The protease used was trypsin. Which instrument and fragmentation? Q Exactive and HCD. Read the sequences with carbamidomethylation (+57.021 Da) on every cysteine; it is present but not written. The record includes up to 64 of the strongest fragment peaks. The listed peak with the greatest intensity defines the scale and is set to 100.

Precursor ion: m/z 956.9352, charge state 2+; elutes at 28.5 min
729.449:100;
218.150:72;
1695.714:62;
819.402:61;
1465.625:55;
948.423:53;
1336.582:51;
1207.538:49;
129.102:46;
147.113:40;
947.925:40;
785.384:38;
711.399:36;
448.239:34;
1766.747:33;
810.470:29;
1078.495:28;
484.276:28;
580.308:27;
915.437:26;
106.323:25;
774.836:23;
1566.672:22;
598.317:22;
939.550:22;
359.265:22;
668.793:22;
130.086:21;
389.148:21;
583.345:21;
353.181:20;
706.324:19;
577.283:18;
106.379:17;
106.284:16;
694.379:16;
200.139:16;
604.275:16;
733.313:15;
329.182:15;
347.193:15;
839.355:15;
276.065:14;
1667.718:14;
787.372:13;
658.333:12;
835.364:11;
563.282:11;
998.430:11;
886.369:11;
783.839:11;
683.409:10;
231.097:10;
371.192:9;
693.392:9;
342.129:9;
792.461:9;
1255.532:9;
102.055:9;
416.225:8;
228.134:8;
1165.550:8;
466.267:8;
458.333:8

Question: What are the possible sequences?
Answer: CDLLREQYEEETEAK
Confidence: near certain, 99%

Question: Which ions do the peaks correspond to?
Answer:
  102.055 imm(E)
  129.102 y1-H2O
  130.086 y1-NH3
  147.113 y1
  200.139 y2-H2O
  218.150 y2
  231.097 int(ET)
  276.065 b2
  329.182 y3-H2O
  347.193 y3
  389.148 b3
  448.239 y4
  577.283 y5
  604.275 b9^2
  658.333 b5
  668.793 b10^2
  706.324 y6
  733.313 b11^2
  774.836 b12-H2O^2
  783.839 b12^2
  787.372 b6
  819.402 y13^2
  835.364 y7
  839.355 b13-H2O^2
  915.437 b7
  947.925 precursor-H2O^2
  948.423 precursor-NH3^2
  998.430 y8
  1078.495 b8
  1207.538 b9
  1255.532 y10
  1336.582 b10
  1465.625 b11
  1566.672 b12
  1667.718 a13
  1695.714 b13
  1766.747 b14

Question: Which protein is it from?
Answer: Myosin-6 (MYH6, P13533), residues 1342 to 1356 (shared; other genes: 1).

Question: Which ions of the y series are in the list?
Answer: y1, y2, y3, y4, y5, y6, y7, y8, y10 and y13.

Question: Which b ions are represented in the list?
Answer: b2, b3, b5, b6, b7, b8, b9, b10, b11, b12, b13 and b14.

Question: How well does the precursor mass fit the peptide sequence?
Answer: The expected m/z is 956.9333, making the error +2.0 ppm.